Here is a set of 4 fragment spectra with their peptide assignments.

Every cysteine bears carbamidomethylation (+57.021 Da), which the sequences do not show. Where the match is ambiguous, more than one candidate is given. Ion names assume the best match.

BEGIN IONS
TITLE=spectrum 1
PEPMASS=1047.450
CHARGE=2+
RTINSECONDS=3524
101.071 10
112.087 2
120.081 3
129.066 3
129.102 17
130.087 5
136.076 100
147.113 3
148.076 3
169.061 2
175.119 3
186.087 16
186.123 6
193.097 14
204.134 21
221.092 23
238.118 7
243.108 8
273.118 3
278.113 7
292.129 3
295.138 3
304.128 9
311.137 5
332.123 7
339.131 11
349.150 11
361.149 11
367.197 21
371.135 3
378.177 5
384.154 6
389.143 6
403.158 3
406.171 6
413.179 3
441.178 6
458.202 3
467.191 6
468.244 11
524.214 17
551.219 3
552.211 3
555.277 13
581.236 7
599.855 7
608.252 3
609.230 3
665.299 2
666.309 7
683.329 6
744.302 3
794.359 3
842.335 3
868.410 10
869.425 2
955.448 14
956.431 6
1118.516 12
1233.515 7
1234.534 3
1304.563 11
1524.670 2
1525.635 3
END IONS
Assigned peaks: 147.113 [y1 +K], 204.134 [y2 +G], 367.197 [y3 +Y], 468.244 [y4 +T], 555.277 [y5 +S], 683.329 [y6 +Q], 868.410 [y8 +GQ], 955.448 [y9 +S], 1118.516 [y10 +Y], 1304.563 [y12 +AD], 1524.670 [y14 +GY], 221.092 [b2 +YG], 384.154 [b3 +Y], 441.178 [b4 +G], 129.102 [y1-H2O], 130.087 [y1-NH3], 186.123 [y2-H2O], 666.309 [y6-NH3], 794.359 [y7-NH3], 551.219 [b5-H2O], 552.211 [b5-NH3], 608.252 [b6-H2O], 609.230 [b6-NH3], 842.335 [b8-H2O], 193.097 [a2], 413.179 [a4], 186.087 [int. GQ], 243.108 [int. GQG], 273.118 [int. SGQ], 278.113 [int. GYG], 292.129 [int. GYA], 349.150 [int. YGQ], 406.171 [int. GYGQ], 101.071 [immonium Q], 136.076 [immonium Y]
Ranking:
* YGYGQGYADYSGQQSTYGK selected as M+1 - 0.90
Theoretical neutral mass: 2091.8810 Da

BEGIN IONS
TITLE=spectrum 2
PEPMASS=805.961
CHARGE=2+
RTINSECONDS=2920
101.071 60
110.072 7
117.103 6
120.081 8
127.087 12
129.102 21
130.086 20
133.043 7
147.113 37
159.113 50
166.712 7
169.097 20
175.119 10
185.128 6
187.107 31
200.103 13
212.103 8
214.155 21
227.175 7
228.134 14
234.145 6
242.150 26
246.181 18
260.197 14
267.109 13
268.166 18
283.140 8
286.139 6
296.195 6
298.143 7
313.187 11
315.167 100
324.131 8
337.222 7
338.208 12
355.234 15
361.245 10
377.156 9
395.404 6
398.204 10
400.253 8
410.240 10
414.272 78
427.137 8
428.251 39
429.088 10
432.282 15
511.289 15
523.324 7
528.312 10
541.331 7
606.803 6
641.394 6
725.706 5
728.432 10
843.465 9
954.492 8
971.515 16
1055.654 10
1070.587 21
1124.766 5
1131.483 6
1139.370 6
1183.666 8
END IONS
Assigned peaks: 147.113 [y1 +K], 246.181 [y2 +V], 414.272 [y4 +PA], 528.312 [y5 +N], 641.394 [y6 +L], 728.432 [y7 +S], 843.465 [y8 +D], 971.515 [y9 +Q], 1070.587 [y10 +V], 1183.666 [y11 +L], 187.107 [b2 +SV], 315.167 [b3 +Q], 428.251 [b4 +L], 541.331 [b5 +L], 129.102 [y1-H2O], 130.086 [y1-NH3], 511.289 [y5-NH3], 954.492 [y9-NH3], 169.097 [b2-H2O], 298.143 [b3-NH3], 410.240 [b4-H2O], 523.324 [b5-H2O], 159.113 [a2], 400.253 [a4], 212.103 [int. NP], 214.155 [int. QL-CO], 227.175 [int. LL], 228.134 [int. VQ], 242.150 [int. QL], 268.166 [int. PAV], 283.140 [int. NPA], 355.234 [int. QLL], 101.071 [immonium Q]
Ranking:
* SVQLLVQDSLNPAVK - 0.99
Theoretical neutral mass: 1609.9039 Da

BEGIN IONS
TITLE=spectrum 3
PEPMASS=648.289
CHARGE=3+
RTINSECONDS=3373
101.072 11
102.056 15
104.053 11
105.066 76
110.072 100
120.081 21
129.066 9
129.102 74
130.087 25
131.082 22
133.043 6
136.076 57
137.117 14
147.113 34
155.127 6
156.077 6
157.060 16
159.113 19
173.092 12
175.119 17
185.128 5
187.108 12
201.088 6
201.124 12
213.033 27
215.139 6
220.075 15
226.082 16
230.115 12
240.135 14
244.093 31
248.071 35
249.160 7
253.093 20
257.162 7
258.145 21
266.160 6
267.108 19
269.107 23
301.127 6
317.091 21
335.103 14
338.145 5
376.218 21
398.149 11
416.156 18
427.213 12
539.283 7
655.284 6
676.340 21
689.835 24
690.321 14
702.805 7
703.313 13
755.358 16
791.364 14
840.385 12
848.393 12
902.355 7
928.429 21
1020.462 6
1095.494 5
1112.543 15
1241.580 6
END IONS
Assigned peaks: 147.113 [y1 +K], 376.218 [y3 +TQ], 539.283 [y4 +Y], 676.340 [y5 +H], 791.364 [y6 +N[Deamidated]], 928.429 [y7 +H], 1112.543 [y9 +AL], 1241.580 [y10 +E], 689.835 [y11++ +H], 755.358 [y12++ +M], 848.393 [y14++ +SV], 248.071 [b2 +SC], 335.103 [b3 +S], 416.156 [b7++], 902.355 [b8 +A], 702.805 [b12++], 129.102 [y1-H2O], 130.087 [y1-NH3], 257.162 [y2-H2O], 258.145 [y2-NH3], 317.091 [b3-H2O], 220.075 [a2], 159.113 [int. SV-CO], 173.092 [int. EA-CO], 185.128 [int. AL], 187.108 [int. SV], 201.088 [int. EA], 230.115 [int. TQ], 253.093 [int. HN[Deamidated]], 267.108 [int. HE], 269.107 [int. MH], 301.127 [int. HY], 338.145 [int. HEA], 398.149 [int. MHE], 101.072 [immonium Q], 102.056 [immonium E], 104.053 [immonium M], 110.072 [immonium H], 133.043 [immonium C(cam)], 136.076 [immonium Y]
Ranking:
* SCSVMHEALHN[Deamidated]HYTQK - 0.99
Theoretical neutral mass: 1941.8462 Da

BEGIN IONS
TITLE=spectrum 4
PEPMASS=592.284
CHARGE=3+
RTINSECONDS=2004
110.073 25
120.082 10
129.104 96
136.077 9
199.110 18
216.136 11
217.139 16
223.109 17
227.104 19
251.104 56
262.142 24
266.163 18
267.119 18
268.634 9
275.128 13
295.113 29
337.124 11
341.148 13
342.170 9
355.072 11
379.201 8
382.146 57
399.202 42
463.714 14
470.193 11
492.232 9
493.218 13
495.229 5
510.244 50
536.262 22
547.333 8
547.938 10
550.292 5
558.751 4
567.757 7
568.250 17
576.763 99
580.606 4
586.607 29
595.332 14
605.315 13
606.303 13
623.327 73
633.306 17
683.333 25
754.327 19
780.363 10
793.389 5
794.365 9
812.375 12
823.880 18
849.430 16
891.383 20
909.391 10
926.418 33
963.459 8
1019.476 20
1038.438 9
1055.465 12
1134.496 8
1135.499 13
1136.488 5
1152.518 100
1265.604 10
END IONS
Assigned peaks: 262.142 [y2 +KD], 399.202 [y3 +H], 536.262 [y4 +H], 268.634 [y4++], 683.333 [y5 +F], 342.170 [y5++], 812.375 [y6 +E], 926.418 [y7 +N], 463.714 [y7++], 1055.465 [y8 +E], 1152.518 [y9 +P], 576.763 [y9++], 1265.604 [y10 +I], 633.306 [y10++], 780.363 [y12++ +YM], 823.880 [y13++ +S], 216.136 [b2 +KS], 379.201 [b3 +Y], 510.244 [b4 +M], 623.327 [b5 +I], 849.430 [b7 +PE], 794.365 [y6-H2O], 909.391 [y7-NH3], 1038.438 [y8-NH3], 1135.499 [y9-NH3], 567.757 [y9-H2O++], 568.250 [y9-NH3++], 199.110 [b2-NH3], 492.232 [b4-H2O], 493.218 [b4-NH3], 605.315 [b5-H2O], 606.303 [b5-NH3], 595.332 [a5], 586.607 [precursor-NH3+++], 223.109 [int. SY-CO], 227.104 [int. PE], 251.104 [int. SY], 266.163 [int. HK], 267.119 [int. YM-CO], 275.128 [int. HH], 295.113 [int. YM], 341.148 [int. PEN], 382.146 [int. SYM], 470.193 [int. PENE], 495.229 [int. SYMI], 550.292 [int. FHHK], 754.327 [int. PENEFH], 110.073 [immonium H], 120.082 [immonium F], 136.077 [immonium Y]
Ranking:
* KSYMIPENEFHHKD - 0.99
Theoretical neutral mass: 1773.8145 Da

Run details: This one is from Homo sapiens. These are HCD spectra.